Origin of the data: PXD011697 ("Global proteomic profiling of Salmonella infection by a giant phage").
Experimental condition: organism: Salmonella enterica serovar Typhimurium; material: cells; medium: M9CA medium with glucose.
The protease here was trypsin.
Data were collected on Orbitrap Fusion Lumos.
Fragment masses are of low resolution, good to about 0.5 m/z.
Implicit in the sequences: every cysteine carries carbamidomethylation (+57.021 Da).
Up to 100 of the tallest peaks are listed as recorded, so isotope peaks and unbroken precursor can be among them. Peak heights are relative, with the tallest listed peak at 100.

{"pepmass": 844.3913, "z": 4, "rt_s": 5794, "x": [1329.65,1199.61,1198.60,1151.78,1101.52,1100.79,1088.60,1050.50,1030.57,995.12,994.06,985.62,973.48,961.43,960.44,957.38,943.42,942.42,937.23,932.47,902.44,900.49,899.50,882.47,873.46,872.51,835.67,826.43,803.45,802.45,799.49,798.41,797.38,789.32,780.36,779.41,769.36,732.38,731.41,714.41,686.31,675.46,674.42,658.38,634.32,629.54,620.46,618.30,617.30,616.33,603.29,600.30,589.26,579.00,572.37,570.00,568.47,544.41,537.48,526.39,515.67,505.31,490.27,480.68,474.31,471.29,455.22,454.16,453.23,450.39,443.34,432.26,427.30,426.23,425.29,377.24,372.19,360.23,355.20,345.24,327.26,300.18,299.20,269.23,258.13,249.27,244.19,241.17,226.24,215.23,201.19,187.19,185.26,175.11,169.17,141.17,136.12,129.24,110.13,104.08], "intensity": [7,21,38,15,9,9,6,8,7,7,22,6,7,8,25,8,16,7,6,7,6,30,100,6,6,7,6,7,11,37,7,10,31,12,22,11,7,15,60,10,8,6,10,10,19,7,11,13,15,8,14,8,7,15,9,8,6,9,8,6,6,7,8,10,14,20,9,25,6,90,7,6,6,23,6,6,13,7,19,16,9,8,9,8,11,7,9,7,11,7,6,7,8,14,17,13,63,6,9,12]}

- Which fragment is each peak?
  175.11 y1 +R, 345.24 y3 +GI, 474.31 y4 +E, 603.29 y5 +E, 674.42 y6 +A, 731.41 y7 +G, 802.45 y8 +A, 899.50 y9 +P, 450.39 y9^2, 1030.57 y10 +M, 1198.60 y12 +PA, 1329.65 y13 +M, 872.51 y16^2 +NYH, 994.06 y18^2 +NE, 1050.50 y19^2 +L, 1151.78 y21^2 +TT, 258.13 b2 +QE, 372.19 b3 +N, 471.29 b4 +V, 634.32 b5 +Y, 797.38 b6 +Y, 960.44 b7 +Y, 537.48 b8^2 +I, 327.26 y3-H2O, 714.41 y7-NH3, 882.47 y9-NH3, 241.17 b2-NH3, 355.20 b3-NH3, 453.23 b4-H2O, 454.16 b4-NH3, 616.33 b5-H2O, 617.30 b5-NH3, 779.41 b6-H2O, 780.36 b6-NH3, 942.42 b7-H2O, 943.42 b7-NH3, 769.36 a6, 932.47 a7, 104.08 immonium M, 110.13 immonium H, 136.12 immonium Y, 455.22 b4-NH3 13C, 732.38 y7 13C, 798.41 b6 13C, 803.45 y8 13C, 900.49 y9 13C, 961.43 b7 13C, 1199.61 y12 13C

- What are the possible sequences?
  {"QENVYYYITTLNENYHMPAMPAGAEEGIR": "99%"}

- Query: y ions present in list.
  y1, y3, y4, y5, y6, y7, y8, y9, y10, y12, y13, y16, y18, y19 and y21.